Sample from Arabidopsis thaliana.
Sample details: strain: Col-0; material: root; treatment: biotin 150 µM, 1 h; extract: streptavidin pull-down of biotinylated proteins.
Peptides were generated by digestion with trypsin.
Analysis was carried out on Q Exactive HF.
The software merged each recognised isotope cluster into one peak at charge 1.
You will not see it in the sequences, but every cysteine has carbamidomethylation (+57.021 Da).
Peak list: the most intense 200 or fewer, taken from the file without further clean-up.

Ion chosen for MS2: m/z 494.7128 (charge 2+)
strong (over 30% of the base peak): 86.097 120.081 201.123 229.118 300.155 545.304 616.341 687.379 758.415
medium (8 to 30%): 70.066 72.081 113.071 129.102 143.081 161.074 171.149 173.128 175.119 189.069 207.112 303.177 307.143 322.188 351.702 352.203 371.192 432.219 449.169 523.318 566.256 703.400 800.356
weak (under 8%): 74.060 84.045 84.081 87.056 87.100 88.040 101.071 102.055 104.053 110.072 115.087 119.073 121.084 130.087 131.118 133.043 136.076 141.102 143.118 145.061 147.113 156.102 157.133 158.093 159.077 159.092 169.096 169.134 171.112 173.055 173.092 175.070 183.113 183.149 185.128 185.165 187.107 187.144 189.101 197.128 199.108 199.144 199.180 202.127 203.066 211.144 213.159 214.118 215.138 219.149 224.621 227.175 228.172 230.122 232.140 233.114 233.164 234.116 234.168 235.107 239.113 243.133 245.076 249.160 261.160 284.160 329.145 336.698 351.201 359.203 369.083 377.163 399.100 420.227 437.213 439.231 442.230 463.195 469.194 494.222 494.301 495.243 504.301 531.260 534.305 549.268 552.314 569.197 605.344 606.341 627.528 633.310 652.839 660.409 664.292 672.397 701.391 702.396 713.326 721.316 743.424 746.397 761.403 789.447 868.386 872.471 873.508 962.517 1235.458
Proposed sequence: GMSFEDFR
Match confidence: 0.90
Close rivals: none close
Modifications: none | Formula: C43H61N11O14S | Monoisotopic mass: 987.4120 Da | Mass error: -1.0 ppm | Explained intensity: 14% | Bond coverage: 6 of 7 | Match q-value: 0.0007
Identified fragments: immonium E-H2O 84.045, immonium D 88.040, immonium E 102.055, immonium M 104.053, immonium F 120.081, immonium F isotope 121.084, y1-NH3 158.093, a2 161.074, y1 175.119, b2 189.069, y2 322.188, y3 437.213, y4 566.256, y5 713.326, y6 800.356